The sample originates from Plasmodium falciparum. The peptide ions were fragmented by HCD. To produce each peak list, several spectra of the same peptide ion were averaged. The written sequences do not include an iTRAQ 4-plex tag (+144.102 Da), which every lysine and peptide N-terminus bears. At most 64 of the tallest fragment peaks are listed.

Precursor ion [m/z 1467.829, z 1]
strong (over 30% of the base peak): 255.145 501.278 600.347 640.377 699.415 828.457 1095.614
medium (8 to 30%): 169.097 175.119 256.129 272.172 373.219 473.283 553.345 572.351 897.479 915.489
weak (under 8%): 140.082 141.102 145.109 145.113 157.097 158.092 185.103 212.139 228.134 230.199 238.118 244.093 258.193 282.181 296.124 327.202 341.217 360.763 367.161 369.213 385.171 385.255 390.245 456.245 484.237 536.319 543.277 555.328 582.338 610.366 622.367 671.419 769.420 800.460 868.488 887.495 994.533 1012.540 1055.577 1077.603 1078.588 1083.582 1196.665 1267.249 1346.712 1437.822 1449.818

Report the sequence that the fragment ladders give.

The precursor ion (m/z 1467.829, charge 1+) has a neutral mass of 1466.822 Da.

y series, reading in from the C-terminus, initial value water plus a proton (19.018):
y1 175.119: +156.101 = R
y2 272.172: +97.053 = P
y3 385.255: +113.083 = L/I
y5 553.345: +168.090 = a gap consistent with A + P
y6 640.377: +87.032 = S
y7 769.420: +129.043 = E
y8 868.488: +99.068 = V
y10 1095.614: +227.126 = a gap consistent with A + R, or L/I + N, or Q + V
Intact peptide (MH+) less the final y ion: 372.21 = a gap consistent with D + L/I, or E + V, or M + P, after taking off the terminal +144.10

Stepping through the b ions from the N-terminus, beginning from a proton (1.007):
b1 258.193: +257.186 = L/I with the terminal +144.10
b2 373.219: +115.026 = D
b3 501.278: +128.059 = Q
b4 600.347: +99.069 = V
b5 699.415: +99.068 = V
b6 828.457: +129.042 = E
b7 915.489: +87.032 = S
b8 1012.540: +97.051 = P
b9 1083.582: +71.042 = A
b10 1196.665: +113.083 = L/I
From the end of the b ladder to the whole peptide (MH+, less water): 253.15 = a gap consistent with P + R

The peptide comes out as LDQVVESPAIPR, calculated mass 1466.821 Da. Caveat: nothing in these steps tells L from I.

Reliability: 0.99
Assignments: {"int(PA-CO)": 141.10, "whole tag": 145.11, "int(PA)": 169.10, "y1": 175.12, "int(QV)": 228.13, "a1": 230.20, "int(SPA-H2O)": 238.12, "int(DQ)": 244.09, "int(SPA)": 256.13, "b1": 258.19, "y2": 272.17, "int(PAI)": 282.18, "int(QVV)": 327.20, "int(SPAI)": 369.21, "b2": 373.22, "int(ESPA)": 385.17, "y3": 385.26, "int(QVVE)": 456.25, "a3": 473.28, "b3": 501.28, "y5": 553.35, "a4": 572.35, "b4": 600.35, "y6-H2O": 622.37, "y6": 640.38, "a5": 671.42, "b5": 699.42, "y7": 769.42, "a6": 800.46, "b6": 828.46, "y8": 868.49, "a7": 887.50, "b7-H2O": 897.48, "b7": 915.49, "b8-H2O": 994.53, "b8": 1012.54, "a9": 1055.58, "y10-H2O": 1077.60, "y10-NH3": 1078.59, "b9": 1083.58, "y10": 1095.61, "b10": 1196.67, "precursor-H2O": 1449.82}